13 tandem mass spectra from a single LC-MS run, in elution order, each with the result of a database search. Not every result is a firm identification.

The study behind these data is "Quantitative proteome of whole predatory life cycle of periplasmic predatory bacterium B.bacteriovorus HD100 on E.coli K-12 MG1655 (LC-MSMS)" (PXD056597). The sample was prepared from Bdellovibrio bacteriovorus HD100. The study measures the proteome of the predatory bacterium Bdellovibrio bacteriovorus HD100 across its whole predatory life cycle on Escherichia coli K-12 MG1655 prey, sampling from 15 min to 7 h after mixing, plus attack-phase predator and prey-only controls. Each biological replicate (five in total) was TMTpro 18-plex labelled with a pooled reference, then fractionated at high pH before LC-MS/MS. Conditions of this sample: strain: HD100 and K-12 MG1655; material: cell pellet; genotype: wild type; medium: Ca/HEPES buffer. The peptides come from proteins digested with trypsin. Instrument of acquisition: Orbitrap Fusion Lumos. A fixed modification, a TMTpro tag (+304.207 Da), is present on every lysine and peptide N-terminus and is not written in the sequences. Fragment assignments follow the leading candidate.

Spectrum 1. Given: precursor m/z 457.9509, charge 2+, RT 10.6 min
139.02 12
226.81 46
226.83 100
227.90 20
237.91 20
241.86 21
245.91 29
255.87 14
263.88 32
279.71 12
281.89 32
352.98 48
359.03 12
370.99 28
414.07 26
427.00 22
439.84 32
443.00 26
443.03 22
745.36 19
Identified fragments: nothing assigned
Top candidate: none found

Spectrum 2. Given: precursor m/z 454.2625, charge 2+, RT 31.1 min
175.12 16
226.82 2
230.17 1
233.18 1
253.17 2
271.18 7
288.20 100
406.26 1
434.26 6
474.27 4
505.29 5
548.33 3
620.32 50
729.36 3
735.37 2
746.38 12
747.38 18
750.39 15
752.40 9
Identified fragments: nothing assigned
Top candidate: unassigned

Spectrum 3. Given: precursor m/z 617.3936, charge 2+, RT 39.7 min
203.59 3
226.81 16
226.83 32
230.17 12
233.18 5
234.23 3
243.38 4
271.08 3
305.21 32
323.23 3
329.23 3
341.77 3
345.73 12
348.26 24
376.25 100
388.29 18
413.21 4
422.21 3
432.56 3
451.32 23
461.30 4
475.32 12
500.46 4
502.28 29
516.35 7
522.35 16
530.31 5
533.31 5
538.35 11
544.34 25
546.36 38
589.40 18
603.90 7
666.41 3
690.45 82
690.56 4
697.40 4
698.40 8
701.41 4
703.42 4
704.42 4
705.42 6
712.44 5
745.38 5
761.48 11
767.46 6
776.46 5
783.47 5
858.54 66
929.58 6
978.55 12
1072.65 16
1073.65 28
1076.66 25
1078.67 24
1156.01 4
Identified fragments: whole tag at 305.21; y4++ at 345.73; a1 at 348.26; b1 at 376.25; y1 at 451.32; a3 at 516.35; y2 at 522.35; b3 at 544.34; y4 at 690.45; b5 at 712.44; y5 at 761.48; b6 at 783.47; y6 at 858.54
Top candidate: APAPAAK [0.55]; or none of these [0.45]

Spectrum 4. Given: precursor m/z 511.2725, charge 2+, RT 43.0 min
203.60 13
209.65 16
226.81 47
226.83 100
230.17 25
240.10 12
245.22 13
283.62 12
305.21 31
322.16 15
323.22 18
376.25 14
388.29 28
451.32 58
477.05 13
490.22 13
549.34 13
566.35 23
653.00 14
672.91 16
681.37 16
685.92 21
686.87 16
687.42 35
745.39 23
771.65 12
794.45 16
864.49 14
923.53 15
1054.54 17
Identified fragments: nothing assigned
Top candidate: unidentified

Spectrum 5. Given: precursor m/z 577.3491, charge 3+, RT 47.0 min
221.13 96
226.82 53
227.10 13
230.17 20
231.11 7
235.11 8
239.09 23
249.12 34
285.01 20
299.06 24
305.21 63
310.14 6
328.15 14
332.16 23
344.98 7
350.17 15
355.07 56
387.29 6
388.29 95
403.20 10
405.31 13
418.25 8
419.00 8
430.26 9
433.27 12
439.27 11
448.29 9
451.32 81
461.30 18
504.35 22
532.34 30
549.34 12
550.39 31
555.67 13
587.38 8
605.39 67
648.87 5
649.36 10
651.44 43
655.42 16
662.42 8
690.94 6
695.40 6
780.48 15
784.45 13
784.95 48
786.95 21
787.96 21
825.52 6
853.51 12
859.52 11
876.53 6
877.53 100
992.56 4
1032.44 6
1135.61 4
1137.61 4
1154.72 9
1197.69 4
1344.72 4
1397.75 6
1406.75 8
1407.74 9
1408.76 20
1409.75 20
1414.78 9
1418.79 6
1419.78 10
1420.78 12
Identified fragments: nothing assigned
Top candidate: unassigned

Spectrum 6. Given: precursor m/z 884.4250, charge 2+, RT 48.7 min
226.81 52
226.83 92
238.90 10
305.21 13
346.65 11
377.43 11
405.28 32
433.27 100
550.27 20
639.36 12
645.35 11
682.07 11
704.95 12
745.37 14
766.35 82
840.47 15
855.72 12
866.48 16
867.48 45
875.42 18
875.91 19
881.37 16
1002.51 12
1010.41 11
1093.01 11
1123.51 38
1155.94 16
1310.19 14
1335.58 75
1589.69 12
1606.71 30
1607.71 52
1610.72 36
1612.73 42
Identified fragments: whole tag at 305.21; a1 at 405.28; b1 at 433.27; y5 at 550.27; b3 at 645.35; y7 at 766.35; p-H2O++ at 875.42; p-NH3++ at 875.91; y8 at 881.37; b6 at 1002.51; y9 at 1010.41; y10 at 1123.51; y12 at 1335.58
Top candidate: QPDIEDSEGFNGR [0.90]
Modifications: only the fixed ones
Protein match: DUF3108 domain-containing protein (Bd1501, Q6MMX2)

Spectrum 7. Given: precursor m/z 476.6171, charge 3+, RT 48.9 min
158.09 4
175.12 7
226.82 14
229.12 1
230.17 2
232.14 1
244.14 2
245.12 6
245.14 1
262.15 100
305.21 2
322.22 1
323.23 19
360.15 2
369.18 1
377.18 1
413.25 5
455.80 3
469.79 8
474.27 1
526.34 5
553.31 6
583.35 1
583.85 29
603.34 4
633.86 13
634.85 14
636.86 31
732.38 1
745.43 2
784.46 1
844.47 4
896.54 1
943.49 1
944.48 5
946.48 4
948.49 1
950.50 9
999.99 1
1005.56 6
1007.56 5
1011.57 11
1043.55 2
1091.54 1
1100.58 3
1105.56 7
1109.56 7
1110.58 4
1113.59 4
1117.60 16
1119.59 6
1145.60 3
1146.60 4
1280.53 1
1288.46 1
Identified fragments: nothing assigned
Top candidate: no reliable match

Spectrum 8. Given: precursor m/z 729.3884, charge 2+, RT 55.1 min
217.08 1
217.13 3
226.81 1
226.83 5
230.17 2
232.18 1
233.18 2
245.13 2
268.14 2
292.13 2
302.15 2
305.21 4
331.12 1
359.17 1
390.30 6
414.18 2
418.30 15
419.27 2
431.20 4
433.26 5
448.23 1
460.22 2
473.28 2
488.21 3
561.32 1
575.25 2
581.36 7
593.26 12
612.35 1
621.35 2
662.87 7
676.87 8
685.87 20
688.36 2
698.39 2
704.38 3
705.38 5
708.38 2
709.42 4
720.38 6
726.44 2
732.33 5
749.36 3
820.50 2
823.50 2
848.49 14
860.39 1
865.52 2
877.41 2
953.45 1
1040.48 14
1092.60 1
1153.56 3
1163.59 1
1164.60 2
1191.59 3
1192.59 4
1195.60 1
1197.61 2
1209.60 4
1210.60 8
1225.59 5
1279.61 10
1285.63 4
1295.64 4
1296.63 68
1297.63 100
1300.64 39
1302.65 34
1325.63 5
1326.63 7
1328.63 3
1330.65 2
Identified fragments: whole tag at 305.21; a1 at 390.30; b1 at 418.30; b4 at 709.42; p-H2O++ at 720.38; y6-NH3 at 732.33; y6 at 749.36; y8 at 953.45; y9 at 1040.48
Top candidate: ISFGDPQSFR [0.40]; or none of these [0.60]

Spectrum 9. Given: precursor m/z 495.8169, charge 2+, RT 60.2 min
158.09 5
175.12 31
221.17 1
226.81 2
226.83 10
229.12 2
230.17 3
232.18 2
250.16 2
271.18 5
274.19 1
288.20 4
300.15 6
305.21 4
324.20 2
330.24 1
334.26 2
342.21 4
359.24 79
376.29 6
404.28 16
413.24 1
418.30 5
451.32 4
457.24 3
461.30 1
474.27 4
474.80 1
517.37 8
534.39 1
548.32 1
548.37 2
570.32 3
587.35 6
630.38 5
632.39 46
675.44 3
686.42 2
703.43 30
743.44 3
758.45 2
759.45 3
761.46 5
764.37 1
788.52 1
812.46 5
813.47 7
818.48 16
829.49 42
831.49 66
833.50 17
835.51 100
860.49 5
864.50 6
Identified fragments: nothing assigned
Top candidate: no confident match

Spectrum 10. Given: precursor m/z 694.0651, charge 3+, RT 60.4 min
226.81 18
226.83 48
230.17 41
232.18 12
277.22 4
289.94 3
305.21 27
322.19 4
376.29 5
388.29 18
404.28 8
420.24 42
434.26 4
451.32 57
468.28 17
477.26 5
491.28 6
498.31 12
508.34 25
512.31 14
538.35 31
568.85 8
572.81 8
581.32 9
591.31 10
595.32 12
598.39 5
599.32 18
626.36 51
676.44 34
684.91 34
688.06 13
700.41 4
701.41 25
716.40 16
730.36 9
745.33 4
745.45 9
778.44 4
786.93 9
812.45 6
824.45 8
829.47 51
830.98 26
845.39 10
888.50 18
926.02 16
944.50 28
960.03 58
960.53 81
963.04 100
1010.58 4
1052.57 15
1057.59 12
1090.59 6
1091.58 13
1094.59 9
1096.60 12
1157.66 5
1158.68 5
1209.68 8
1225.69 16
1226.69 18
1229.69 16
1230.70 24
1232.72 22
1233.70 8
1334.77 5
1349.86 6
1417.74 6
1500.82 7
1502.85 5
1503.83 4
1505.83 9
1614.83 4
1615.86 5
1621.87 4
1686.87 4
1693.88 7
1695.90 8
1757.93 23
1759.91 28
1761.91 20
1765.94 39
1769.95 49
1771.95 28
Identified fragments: nothing assigned
Top candidate: no reliable match

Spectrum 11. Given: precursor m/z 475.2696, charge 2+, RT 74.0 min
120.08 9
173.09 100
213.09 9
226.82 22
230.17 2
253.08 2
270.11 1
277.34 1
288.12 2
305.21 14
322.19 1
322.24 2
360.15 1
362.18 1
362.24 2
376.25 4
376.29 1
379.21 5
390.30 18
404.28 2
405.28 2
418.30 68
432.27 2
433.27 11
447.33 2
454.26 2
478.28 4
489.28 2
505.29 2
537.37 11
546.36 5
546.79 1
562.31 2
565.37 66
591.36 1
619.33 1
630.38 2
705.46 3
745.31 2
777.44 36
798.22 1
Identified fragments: nothing assigned
Top candidate: unidentified

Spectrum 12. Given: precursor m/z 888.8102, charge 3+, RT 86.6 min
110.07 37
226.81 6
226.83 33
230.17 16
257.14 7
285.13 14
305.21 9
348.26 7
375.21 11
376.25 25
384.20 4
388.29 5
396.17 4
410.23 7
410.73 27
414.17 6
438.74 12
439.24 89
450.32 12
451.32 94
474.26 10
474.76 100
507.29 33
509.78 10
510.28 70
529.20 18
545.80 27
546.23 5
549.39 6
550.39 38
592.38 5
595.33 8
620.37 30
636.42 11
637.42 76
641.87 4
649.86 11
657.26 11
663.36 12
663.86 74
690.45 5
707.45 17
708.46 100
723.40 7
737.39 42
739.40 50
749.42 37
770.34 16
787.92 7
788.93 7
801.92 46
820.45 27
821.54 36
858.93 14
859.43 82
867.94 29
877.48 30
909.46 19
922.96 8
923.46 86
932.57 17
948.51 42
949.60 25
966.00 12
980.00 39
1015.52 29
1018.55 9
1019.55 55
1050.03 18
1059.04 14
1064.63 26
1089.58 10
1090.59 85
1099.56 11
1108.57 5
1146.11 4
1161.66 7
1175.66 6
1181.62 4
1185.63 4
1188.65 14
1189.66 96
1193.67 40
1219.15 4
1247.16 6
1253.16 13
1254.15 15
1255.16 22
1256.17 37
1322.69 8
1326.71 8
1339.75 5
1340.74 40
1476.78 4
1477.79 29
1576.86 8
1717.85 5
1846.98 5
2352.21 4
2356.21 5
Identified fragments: nothing assigned
Top candidate: not identified
A peptide near this m/z would explain some peaks: AMIEAGAAAVHFEDQLASVK (3+), giving y1 at 451.32; b2 at 507.29; y2 at 550.39; b3 at 620.37; y3 at 637.42; y4 at 708.46; b4 at 749.42; b5 at 820.45; y5 at 821.54; b6 at 877.48; b7 at 948.51; y6 at 949.60; b8 at 1019.55; y7 at 1064.63; b9 at 1090.59; b10 at 1189.66; y8 at 1193.67; b11 at 1326.71; y9 at 1340.74; y10 at 1477.79; y11 at 1576.86; b14 at 1717.85

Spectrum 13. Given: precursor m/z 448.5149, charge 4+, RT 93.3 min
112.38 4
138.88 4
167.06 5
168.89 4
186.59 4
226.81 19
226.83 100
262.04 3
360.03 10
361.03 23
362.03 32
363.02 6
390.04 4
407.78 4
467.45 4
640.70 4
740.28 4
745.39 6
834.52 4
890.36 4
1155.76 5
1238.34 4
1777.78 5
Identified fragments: nothing assigned
Top candidate: unassigned